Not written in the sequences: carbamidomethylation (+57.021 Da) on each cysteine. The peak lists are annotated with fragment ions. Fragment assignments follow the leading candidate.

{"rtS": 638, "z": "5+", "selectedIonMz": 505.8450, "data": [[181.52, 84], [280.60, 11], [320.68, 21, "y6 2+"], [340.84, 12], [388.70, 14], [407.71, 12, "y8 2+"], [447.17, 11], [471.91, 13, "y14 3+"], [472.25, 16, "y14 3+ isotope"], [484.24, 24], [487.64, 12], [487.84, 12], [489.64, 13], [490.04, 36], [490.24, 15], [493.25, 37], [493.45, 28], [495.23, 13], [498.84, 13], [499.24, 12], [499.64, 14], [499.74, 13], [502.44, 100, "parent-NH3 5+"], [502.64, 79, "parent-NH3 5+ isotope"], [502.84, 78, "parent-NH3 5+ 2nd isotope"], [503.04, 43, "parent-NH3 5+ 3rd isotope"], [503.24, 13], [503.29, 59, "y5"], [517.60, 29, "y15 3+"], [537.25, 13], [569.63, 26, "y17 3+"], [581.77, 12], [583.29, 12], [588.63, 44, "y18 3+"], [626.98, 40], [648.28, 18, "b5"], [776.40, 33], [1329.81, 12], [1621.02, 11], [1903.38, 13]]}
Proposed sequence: M[+15.9949]RESQNGGVHSRPSTASSHGGLTR - fairly high
Theoretical neutral mass: 2524.1949 Da
Explained intensity: 50%
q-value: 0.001
Protein match: Guanylate cyclase domain-containing protein (CHLRE_01g030500v5, A0A2K3E6N8)

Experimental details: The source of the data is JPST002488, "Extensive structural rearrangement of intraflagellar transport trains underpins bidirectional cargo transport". The biological source of the sample is Chlamydomonas reinhardtii. Conditions of this sample: strain: CC-4422 (dhc1b-3, mt+); genotype: dhc1b-3 temperature-sensitive dynein-2 heavy chain mutant; material: cilia; treatment: 34 °C for 10 hours, in situ DSSO cross-linking; medium: Tris-acetate-phosphate (TAP); extract: DSSO cross-linked peptides, size exclusion chromatography fraction; fraction: SEC B2. Digestion: trypsin. Spectrometer: Orbitrap Eclipse.